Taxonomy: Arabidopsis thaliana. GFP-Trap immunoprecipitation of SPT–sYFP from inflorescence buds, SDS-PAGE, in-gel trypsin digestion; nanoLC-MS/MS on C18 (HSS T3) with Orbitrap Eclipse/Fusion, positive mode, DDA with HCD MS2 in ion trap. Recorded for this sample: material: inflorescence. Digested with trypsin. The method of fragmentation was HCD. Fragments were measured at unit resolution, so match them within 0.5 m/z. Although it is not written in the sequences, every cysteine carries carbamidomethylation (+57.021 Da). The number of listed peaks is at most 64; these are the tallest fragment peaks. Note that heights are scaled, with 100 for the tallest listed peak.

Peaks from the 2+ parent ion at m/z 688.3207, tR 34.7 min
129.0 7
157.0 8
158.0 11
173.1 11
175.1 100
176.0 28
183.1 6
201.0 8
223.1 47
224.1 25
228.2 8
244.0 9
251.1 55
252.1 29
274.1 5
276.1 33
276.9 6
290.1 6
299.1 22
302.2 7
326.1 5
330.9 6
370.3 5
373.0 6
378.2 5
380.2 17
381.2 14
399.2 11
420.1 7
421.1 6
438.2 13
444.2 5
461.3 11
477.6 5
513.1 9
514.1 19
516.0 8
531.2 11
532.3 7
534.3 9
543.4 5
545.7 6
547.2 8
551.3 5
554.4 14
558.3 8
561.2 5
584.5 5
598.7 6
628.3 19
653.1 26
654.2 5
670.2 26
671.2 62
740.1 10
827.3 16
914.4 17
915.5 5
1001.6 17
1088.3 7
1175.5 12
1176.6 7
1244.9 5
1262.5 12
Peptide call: ISSSSSSSVYDTR
Assignment confidence: secure, 99%
Competing matches: none
Molecular formula: C55H90N16O25; Monoisotopic mass: 1374.6263 Da; Backbone bonds with an ion: 7 of 12; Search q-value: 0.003; Precursor neutral mass: 1374.627 Da
Matched peaks: 157.0: y1-H2O; 158.0: y1-NH3; 173.1: a2; 175.1: y1; 183.1: b2-H2O; 201.0: b2; 276.1: y2; 373.0: y3-H2O; 444.2: b5-H2O; 531.2: b6-H2O; 827.3: y7; 914.4: y8; 915.5: y8 13C; 1088.3: y10; 1175.5: y11; 1176.6: y11 13C; 1262.5: y12